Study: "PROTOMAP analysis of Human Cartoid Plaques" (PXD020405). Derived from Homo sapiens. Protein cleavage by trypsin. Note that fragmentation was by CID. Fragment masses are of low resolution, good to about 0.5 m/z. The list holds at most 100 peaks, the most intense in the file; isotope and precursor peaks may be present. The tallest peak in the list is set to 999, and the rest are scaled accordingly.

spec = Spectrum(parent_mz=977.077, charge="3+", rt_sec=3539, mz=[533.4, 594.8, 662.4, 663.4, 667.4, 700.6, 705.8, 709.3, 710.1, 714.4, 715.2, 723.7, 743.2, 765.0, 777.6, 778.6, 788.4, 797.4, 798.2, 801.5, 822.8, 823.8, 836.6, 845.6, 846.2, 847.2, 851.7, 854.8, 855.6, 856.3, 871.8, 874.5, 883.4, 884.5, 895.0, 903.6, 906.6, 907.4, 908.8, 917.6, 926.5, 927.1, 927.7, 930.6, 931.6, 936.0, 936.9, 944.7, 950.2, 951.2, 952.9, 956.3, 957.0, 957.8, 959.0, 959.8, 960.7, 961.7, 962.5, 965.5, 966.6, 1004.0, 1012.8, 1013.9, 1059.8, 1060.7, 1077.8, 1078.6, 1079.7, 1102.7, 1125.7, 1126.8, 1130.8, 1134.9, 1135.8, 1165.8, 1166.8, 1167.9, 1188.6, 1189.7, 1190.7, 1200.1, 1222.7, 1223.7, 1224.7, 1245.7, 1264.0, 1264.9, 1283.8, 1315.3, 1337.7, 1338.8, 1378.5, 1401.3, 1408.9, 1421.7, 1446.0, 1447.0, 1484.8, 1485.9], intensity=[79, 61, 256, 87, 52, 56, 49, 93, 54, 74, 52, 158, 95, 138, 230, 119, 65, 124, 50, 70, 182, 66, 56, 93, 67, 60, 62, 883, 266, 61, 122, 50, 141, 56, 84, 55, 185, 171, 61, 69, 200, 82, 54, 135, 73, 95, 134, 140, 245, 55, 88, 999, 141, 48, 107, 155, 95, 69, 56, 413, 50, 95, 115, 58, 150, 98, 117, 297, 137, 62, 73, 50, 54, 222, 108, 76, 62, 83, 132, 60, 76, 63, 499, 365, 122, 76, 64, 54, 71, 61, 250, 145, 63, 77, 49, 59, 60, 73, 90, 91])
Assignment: KREEEEEEEGSIM(ox)N(deam)GSTAEDEEQTR 85%
PTMs: oxidation on M13 and deamidation on N14; Molecular formula: C113H181N33O56S; Calculated monoisotopic mass: 2928.2051 Da; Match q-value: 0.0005; From protein: Nexilin (NEXN, Q0ZGT2); Residues whose order the peaks leave open: R2-E6, S11-I12, T17-A18, E22-R25
Annotated peaks:
y4	533.4
y5	662.4
y6	777.6
y7	906.6
y9	1078.6
y10	1165.8
y11	1222.7
y12	1337.7
y13	1484.8
y13^2+	743.2
y16^2+	871.8
y17^2+	936.0
y24^2+	1401.3
b6	801.5
b7	930.6
b9	1188.6
b10	1245.7
b12^2+	723.7
b14^2+	854.8
b16^2+	926.5
b18^2+	1012.8
b20^2+	1134.9
b14-H2O^2+	845.6
y5 iso1	663.4
y6 iso1	778.6
b7 iso1	931.6
y9 iso1	1079.7
y10 iso1	1166.8
b9 iso1	1189.7
y11 iso1	1223.7
y12 iso1	1338.8
y13 iso1	1485.9